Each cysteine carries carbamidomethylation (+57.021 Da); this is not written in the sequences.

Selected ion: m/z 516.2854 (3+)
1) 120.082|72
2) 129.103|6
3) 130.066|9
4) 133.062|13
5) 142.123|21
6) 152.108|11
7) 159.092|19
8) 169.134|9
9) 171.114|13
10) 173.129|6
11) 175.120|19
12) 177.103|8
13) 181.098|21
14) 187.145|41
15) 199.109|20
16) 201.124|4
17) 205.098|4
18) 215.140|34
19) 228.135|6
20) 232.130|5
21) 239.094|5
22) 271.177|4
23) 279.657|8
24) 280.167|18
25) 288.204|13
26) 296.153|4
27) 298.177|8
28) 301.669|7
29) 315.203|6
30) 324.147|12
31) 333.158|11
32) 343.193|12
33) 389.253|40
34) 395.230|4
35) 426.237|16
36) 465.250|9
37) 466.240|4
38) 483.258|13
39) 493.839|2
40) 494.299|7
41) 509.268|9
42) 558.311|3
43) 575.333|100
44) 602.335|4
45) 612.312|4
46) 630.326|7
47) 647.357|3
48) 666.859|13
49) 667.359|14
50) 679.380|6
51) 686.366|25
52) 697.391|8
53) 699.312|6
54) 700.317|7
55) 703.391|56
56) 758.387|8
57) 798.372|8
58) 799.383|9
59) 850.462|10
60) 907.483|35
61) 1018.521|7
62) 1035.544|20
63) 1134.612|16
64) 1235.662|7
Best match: LTPTVQGFQWTLR (0.99)
Modified residues: none
Chemical formula: C72H111N19O19
Monoisotopic mass: 1545.8304 Da
Intensity explained: 81%
Bond coverage: 11 of 12
Protein: NBPF family member NBPF3 (NBPF3, Q9H094)
Residues: 3-15
Species: Homo sapiens
Neutral mass: 1545.834 Da
Explained peaks: immonium F = 120.082 | immonium W = 159.092 | internal TP-CO = 171.114 | internal TV-CO = 173.129 | y1 = 175.120 | internal GF-CO = 177.103 | internal TP-H2O = 181.098 | a2 = 187.145 | internal TP = 199.109 | internal TV = 201.124 | internal GF = 205.098 | b2 = 215.140 | internal VQ = 228.135 | y2-NH3 = 271.177 | y4-NH3(2+) = 279.657 | internal PTV-H2O = 280.167 | y2 = 288.204 | internal PTV = 298.177 | internal QGF = 333.158 | y5-H2O(2+) = 343.193 | y3 = 389.253 | b4-H2O = 395.230 | internal PTVQ = 426.237 | internal PTVQG = 483.258 | b5-H2O = 494.299 | y8-H2O(2+) = 509.268 | y4-NH3 = 558.311 | y4 = 575.333 | internal PTVQGF = 630.326 | y11(2+) = 666.859 | y11(2+) isotope = 667.359 | b7-H2O = 679.380 | y5-NH3 = 686.366 | b7 = 697.391 | y5 = 703.391 | y6 = 850.462 | y7 = 907.483 | y8-NH3 = 1018.521 | y8 = 1035.544 | y9 = 1134.612 | y10 = 1235.662

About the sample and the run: The sample material stems from Homo sapiens. Precursors were fragmented using HCD.